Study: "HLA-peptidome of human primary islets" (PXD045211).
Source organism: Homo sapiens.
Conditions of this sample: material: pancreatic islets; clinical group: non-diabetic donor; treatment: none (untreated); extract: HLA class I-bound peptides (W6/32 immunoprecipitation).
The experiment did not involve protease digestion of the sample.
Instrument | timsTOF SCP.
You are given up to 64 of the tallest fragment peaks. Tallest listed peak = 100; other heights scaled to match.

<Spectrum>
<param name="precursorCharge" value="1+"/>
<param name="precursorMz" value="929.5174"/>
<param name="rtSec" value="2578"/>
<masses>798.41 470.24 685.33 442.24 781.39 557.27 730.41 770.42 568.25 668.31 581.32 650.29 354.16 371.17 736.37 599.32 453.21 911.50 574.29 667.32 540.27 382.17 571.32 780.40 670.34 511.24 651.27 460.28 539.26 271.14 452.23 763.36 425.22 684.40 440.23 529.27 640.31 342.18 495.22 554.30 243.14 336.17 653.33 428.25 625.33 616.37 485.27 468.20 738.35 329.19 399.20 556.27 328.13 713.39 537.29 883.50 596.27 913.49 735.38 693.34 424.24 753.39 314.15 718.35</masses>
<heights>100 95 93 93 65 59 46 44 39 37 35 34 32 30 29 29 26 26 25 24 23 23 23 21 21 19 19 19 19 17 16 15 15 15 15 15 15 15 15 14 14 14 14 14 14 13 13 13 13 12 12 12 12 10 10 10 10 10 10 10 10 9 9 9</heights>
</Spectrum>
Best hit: AQNGVSQLI (99%)
Modifications: none | Elemental formula: C39H68N12O14 | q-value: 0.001 | From protein: ATP synthase F(0) complex subunit C3, mitochondrial (ATP5MC3, P48201) | Organism: Homo sapiens | Observed mass: 928.510 Da | Order taken from the database: A1-Q2
Assigned peaks:
  271.14 NGV internal
  314.15 b3
  329.19 SQL internal
  371.17 b4
  399.20 QNGV internal
  428.25 VSQL internal
  442.24 a5
  452.23 b5-H2O
  453.21 b5-NH3
  460.28 y4
  470.24 b5
  529.27 a6
  539.26 b6-H2O
  557.27 b6
  616.37 y6
  667.32 b7-H2O
  668.31 b7-NH3
  685.33 b7
  713.39 y7-NH3
  730.41 y7
  770.42 a8
  780.40 b8-H2O
  781.39 b8-NH3
  798.41 b8
  911.50 p-H2O